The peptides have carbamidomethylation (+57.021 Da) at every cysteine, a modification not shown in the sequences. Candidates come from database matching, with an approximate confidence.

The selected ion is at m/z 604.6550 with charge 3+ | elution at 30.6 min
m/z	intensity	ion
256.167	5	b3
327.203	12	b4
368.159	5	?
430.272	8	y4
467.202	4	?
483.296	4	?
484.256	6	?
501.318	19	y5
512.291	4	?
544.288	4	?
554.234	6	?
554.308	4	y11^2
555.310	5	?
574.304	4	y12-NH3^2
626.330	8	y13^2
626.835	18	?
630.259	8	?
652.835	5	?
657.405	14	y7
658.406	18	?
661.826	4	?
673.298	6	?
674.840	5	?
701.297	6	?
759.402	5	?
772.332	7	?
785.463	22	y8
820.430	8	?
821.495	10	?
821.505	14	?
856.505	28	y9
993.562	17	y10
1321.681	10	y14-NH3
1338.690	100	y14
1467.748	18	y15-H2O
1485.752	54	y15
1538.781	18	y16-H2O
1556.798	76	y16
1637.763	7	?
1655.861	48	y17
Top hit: GVVAFSSGNHAQGVALAAR - 99%
Elemental formula: C78H126N26O24; Monoisotopic mass: 1810.9438 Da; Bond coverage: 12 of 18; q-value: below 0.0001; Observed mass: 1810.943 Da; Order taken from the database: G1-V2, S7-G8, G13-V14, L16-R19

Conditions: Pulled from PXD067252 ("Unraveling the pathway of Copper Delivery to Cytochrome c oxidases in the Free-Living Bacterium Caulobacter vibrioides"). Sample source (organism): Caulobacter vibrioides NA1000. Experimental condition: strain: NA1000; material: whole cells. Digestion protease: trypsin. Mass spectrometer used: timsTOF Pro.